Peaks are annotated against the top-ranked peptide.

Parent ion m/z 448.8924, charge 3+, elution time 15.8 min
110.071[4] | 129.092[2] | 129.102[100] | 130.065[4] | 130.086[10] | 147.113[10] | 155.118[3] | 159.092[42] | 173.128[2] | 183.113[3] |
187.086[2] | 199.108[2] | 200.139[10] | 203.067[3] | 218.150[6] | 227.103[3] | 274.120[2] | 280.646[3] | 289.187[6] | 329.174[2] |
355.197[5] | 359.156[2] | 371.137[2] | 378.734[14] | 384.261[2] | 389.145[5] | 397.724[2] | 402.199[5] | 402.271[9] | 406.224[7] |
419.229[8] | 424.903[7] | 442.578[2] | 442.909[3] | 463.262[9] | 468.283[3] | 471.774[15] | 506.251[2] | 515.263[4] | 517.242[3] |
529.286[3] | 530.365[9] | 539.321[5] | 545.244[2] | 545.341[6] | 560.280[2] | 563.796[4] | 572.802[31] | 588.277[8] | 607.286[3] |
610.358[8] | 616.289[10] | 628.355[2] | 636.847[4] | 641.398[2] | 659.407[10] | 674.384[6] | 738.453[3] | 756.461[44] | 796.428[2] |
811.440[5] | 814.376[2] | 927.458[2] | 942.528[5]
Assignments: 545.341: y5; 674.384: y6 +E; 811.440: y7 +H; 406.224: y7^2; 515.263: y9^2 +SM; 616.289: y11^2 +SD; 506.251: y9-H2O^2; 607.286: y11-H2O^2; 183.113: b2-H2O; 173.128: a2; 110.071: immonium H
Interpretation: LSDSMHEGTVLR 90%
PTMs: none
Molecular formula: C55H93N17O20S
Precursor mass error: +3.7 ppm
Organism: Akkermansia muciniphila
Likely co-fragmented peptide: AKSDWPEKLAAK [z=3] - 147.113: y1; 200.139: b2; 218.150: y2; 289.187: y3; 402.199: b4; 402.271: y4; 530.365: y5; 588.277: b5; 659.407: y6; 756.461: y7; 814.376: b7

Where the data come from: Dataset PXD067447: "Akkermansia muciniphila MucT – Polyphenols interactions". Species of origin: Akkermansia muciniphila ATCC BAA-835. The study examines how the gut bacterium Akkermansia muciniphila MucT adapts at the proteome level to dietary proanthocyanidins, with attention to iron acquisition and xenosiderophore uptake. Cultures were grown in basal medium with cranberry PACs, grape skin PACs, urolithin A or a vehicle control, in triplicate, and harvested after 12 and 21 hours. Conditions of this sample: strain: MucT (ATCC BAA-835); material: cells; medium: basal medium; treatment: vehicle control; time: 21 h. The enzyme used for digestion was trypsin. MS instrument: Orbitrap Exploris 480 | fragmentation: HCD.